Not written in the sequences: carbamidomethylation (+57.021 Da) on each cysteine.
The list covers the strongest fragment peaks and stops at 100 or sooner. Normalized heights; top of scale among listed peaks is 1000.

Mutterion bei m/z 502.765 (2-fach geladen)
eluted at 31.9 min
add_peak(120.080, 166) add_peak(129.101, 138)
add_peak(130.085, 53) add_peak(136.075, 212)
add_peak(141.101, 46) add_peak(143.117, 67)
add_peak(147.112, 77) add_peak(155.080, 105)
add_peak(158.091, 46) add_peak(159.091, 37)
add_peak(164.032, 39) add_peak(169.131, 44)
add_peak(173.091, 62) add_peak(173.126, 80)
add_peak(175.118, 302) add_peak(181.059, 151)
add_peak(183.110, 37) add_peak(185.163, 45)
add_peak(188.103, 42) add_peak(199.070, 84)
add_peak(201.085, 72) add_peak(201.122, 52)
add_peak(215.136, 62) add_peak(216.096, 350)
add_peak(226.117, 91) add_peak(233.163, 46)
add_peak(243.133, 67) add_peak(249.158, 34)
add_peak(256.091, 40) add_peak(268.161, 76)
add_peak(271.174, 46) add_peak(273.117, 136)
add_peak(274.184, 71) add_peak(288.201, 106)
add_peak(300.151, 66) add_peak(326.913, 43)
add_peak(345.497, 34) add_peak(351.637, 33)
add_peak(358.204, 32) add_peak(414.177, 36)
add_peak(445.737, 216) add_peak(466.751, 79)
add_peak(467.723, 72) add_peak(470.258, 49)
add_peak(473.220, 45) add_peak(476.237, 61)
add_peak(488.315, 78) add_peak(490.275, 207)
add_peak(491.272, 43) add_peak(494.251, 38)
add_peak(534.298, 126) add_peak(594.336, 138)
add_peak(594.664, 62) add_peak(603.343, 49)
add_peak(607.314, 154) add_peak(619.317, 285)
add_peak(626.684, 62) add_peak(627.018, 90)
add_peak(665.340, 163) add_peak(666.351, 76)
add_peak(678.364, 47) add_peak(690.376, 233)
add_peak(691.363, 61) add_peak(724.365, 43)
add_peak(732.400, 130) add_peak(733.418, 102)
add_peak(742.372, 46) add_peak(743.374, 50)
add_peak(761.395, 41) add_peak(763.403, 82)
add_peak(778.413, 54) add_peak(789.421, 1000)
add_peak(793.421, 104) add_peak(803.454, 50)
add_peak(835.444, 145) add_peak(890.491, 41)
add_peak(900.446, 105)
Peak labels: y1 at 175.118 | y2 at 288.201 | y4 at 490.275 | y5 at 619.317 | y6 at 732.400 | y7 at 789.421 | b2 at 216.096 | b3 at 273.117 | y1-NH3 at 158.091 | y2-NH3 at 271.174 | y8-NH3 at 900.446 | b2-NH3 at 199.070 | b3-NH3 at 256.091 | a2 at 188.103 | parent-NH3++ at 494.251 | internal GLE at 300.151
Shortlist: {"SQGLEAMIR": 0.99}
Elemental formula: C41H73N13O14S
Matched intensity: 38%
Bonds covered: 6 of 8
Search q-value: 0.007
Measured neutral mass: 1003.515 Da
Order taken from the database: S1-Q2, A6-M7

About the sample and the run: The peptides result from digestion with trypsin. The instrument was Orbitrap Exploris 480, and the fragmentation method was HCD.